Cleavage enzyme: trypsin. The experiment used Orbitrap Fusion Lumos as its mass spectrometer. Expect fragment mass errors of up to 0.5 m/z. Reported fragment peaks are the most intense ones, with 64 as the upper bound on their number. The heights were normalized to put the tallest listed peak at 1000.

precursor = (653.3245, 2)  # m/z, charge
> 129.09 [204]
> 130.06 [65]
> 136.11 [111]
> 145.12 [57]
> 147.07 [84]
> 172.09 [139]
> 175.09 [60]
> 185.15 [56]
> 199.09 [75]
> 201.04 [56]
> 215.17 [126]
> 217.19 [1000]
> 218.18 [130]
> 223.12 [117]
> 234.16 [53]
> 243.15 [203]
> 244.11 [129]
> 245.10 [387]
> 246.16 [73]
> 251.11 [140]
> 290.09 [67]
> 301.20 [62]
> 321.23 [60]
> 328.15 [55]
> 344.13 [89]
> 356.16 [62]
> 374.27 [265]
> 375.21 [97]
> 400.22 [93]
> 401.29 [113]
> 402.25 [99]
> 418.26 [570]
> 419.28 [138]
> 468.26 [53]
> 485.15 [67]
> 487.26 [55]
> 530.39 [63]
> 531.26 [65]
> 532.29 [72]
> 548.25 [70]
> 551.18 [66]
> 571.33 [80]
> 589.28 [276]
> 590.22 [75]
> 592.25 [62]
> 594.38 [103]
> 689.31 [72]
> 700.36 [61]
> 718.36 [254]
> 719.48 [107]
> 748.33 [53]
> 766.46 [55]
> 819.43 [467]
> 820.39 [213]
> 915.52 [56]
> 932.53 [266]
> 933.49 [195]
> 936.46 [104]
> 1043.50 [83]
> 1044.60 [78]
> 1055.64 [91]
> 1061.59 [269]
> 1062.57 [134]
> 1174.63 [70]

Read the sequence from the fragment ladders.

The precursor is at m/z 653.3245, its charge is 2+, and its neutral mass is 1304.634 Da.

y ions: C-terminus first, starting mass water plus a proton (19.018):
y1 147.07: +128.05 = K/Q
y2 234.16: +87.09 = S
y3 321.23: +87.07 = S
y4 418.26: +97.03 = P
y5 532.29: +114.03 = N
y6 589.28: +56.99 = G
y7 718.36: +129.08 = E
y8 819.43: +101.07 = T
y9 932.53: +113.10 = L/I
y10 1061.59: +129.06 = E
y11 1174.63: +113.04 = L/I
From the final y ion to the whole peptide (MH+): 131.01 = M

b series, reading in from the N-terminus, initial value a proton (1.007):
b2 245.10: +244.09 = maybe D + E, or F + P, or L/I + M, or M(+15.99) + P; order not shown
b3 374.27: +129.17 = E
b4 487.26: +112.99 = L/I

Peptide match MLELTEGNPSSK; calc. mass 1304.628 Da. Telling L from I or K from Q takes more than these masses.

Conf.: secure
Marked peaks:
- y(1)-H2O, 129.09
- y(1), 147.07
- a(2), 217.19
- y(2), 234.16
- b(2), 245.10
- y(3), 321.23
- b(3)-H2O, 356.16
- b(3), 374.27
- b(3) isotope, 375.21
- y(4)-H2O, 400.22
- y(4)-NH3 or y(8)-H2O++, 401.29
- y(4), 418.26
- y(4) isotope, 419.28
- b(4), 487.26
- y(10)++, 531.26
- y(5), 532.29
- y(6)-H2O or b(5)-NH3, 571.33
- y(6), 589.28
- y(6) isotope, 590.22
- a(6), 689.31
- y(7), 718.36
- y(7) isotope, 719.48
- y(8), 819.43
- y(8) isotope, 820.39
- y(9)-NH3, 915.52
- y(9), 932.53
- y(9) isotope, 933.49
- y(10)-H2O, 1043.50
- y(10), 1061.59
- y(10) isotope, 1062.57
- y(11), 1174.63